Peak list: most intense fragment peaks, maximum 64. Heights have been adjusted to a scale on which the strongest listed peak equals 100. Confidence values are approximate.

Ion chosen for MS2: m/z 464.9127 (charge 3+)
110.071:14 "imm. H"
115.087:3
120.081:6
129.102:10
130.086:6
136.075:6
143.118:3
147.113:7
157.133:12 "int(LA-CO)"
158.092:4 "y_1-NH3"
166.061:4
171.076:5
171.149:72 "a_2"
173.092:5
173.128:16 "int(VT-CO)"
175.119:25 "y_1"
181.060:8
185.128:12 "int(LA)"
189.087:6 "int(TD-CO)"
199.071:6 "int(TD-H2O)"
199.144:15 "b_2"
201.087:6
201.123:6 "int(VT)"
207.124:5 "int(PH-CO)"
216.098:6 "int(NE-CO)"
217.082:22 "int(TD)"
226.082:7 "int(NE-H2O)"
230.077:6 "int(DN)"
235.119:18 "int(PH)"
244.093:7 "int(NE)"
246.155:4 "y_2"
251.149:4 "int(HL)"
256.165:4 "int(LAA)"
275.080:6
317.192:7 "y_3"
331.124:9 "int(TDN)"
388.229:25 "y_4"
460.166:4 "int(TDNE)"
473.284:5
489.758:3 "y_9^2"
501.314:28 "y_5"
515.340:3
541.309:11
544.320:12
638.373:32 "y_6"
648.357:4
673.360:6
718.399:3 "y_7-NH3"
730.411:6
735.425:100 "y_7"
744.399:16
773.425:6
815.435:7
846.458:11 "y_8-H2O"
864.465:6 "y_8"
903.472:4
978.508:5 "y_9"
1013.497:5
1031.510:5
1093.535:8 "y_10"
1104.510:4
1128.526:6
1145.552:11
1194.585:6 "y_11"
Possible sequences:
#1 VVTDNEPHLAAAR | high
Monoisotopic mass: 1391.7157 Da; Precursor mass error: +0.4 ppm; Share of listed intensity explained: 73%; Backbone bonds with an ion: 11 of 12; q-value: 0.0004; Measured neutral mass: 1391.716 Da

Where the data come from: The study's record names Spodoptera frugiperda and Trichoplusia ni. Conditions of this sample: strain: Sf21; material: cells; extract: tryptic peptides, high pH reversed-phase prefractionated; method: MaxQuant Andromeda peak list, HCD FTMS. Protein digestion was performed with trypsin. Peaks come from MaxQuant's processed lists, in which most multiply charged fragments are given as 1+.